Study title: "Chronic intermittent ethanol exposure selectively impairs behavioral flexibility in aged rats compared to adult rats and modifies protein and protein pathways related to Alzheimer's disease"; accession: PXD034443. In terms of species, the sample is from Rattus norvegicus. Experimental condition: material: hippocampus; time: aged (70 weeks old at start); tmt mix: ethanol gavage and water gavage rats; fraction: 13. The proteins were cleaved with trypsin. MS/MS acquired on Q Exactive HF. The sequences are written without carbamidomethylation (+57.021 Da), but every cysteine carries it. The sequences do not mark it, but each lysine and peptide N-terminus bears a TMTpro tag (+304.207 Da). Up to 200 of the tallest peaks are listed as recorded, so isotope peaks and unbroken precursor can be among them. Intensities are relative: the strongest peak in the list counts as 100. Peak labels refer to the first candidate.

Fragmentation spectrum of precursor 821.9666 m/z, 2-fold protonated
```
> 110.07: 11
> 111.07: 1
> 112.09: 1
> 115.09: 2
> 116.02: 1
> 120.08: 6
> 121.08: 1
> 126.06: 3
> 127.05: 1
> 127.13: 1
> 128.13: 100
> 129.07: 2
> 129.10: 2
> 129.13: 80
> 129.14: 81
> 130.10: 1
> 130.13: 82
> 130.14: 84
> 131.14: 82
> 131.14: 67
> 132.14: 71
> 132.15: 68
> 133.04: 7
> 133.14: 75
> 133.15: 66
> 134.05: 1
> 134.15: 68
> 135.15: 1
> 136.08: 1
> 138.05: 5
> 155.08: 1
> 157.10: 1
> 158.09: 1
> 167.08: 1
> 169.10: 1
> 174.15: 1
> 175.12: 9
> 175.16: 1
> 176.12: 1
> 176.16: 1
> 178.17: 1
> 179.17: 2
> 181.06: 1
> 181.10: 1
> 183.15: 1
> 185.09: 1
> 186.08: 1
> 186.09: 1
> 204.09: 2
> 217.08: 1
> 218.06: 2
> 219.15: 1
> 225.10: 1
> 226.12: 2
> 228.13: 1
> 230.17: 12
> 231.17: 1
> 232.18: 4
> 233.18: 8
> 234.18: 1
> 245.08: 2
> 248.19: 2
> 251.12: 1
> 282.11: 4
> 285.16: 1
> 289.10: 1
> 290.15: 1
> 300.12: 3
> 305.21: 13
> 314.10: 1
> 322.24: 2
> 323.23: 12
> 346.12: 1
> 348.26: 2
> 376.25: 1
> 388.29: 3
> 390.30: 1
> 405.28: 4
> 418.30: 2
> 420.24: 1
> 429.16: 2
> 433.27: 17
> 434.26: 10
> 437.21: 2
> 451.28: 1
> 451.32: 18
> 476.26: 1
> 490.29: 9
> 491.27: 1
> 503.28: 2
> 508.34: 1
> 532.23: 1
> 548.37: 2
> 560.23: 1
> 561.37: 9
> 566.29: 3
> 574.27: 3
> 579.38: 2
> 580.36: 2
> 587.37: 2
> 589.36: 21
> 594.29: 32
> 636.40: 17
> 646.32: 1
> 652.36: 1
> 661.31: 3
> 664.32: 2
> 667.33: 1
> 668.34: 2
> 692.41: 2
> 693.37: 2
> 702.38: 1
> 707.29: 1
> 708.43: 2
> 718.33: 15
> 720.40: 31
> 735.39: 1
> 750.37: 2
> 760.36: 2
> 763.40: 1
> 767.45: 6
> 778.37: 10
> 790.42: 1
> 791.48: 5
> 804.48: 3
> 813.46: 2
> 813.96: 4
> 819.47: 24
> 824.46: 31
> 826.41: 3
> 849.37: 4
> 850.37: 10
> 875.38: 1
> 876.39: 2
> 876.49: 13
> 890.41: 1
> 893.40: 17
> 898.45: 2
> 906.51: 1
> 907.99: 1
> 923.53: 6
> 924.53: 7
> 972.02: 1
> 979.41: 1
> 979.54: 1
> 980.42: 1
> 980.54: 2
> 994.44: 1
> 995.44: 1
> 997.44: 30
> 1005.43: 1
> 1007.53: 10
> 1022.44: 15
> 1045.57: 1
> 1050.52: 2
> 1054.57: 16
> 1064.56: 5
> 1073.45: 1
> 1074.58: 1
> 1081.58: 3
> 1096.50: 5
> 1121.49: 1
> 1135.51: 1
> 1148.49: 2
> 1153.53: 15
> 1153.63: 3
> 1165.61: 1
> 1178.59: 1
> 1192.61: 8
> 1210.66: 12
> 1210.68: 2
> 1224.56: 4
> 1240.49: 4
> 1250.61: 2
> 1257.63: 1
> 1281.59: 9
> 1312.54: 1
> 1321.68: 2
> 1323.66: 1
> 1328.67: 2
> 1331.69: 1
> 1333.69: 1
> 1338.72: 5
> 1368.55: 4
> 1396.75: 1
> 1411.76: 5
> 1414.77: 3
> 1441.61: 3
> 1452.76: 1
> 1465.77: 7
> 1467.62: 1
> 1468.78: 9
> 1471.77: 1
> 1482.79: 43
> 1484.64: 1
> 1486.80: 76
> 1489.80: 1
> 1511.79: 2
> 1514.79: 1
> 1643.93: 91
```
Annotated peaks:
y1 +K 451.32
y2 +Q 579.38
y3 +G 636.40
y4 +M 767.45
y5 +G 824.46
y6 +V 923.53
y7 +M 1054.57
y8 +V 1153.63
y9 +G 1210.66
b1 +Q 433.27
b2 +G 490.29
b3 +V 589.36
b4 +M 720.40
b5 +V 819.47
b6 +G 876.49
b7 +M 1007.53
b8 +G 1064.56
b9 +Q 1192.61
y6-NH3 906.51
a1 405.28
a3 561.37
a4 692.41
a5 791.48
a7 979.54
prec-NH3²⁺ 813.46
whole tag 305.21
tag reporter 127.13
tag reporter 128.13
tag reporter 129.13
tag reporter 129.14
tag reporter 130.13
tag reporter 130.14
tag reporter 131.14
tag reporter 131.14
tag reporter 132.14
tag reporter 132.15
tag reporter 133.14
tag reporter 133.15
tag reporter 134.15
tag reporter 135.15
prec-NH3²⁺ isotope 813.96
Leading candidate: QGVMVGMGQK (0.99)
Calculated mass: 1641.9192 Da
Error: -0.3 ppm
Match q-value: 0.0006
Observed mass: 1641.919 Da